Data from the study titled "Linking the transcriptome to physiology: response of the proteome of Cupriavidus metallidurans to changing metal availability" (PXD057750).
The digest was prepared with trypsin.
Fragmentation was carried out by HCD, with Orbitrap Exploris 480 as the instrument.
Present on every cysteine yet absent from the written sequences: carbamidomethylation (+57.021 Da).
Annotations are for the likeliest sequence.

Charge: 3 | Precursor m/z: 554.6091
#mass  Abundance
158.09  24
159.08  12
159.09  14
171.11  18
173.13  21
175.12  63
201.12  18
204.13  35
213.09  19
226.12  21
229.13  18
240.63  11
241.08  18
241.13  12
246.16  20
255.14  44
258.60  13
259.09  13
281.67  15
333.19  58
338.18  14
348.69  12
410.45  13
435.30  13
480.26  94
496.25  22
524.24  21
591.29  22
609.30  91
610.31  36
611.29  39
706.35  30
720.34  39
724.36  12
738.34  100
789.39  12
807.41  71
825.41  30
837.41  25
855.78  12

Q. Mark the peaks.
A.
175.12,y_1 +R
246.16,y_2 +A
333.19,y_3 +S
480.26,y_4 +F
240.63,y_4++
609.30,y_5 +E
738.34,y_6 +E
837.41,y_7 +V
524.24,b_5
611.29,b_6 +S
724.36,b_7 +L
825.41,b_8 +T
158.09,y_1-NH3
229.13,y_2-NH3
591.29,y_5-H2O
720.34,y_6-H2O
706.35,b_7-H2O
807.41,b_8-H2O
496.25,a_5
159.08,int. GT
173.13,int. SL-CO
201.12,int. SL
259.09,int. EE
338.18,int. LHS

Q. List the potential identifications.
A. DGTLHSLTVEEFSAR (high)

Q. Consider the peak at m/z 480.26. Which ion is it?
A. The ion at m/z 480.26 is y_4, corresponding to the last 4 residues (FSAR), charge 1+.

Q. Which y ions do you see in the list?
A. y1, y2, y3, y4, y5, y6 and y7.

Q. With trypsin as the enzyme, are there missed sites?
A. Missed cleavages: none.

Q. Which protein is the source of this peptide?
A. Nuclear transport factor 2 family protein (Rmet_5654, Q1LBG3), residues 47 to 61.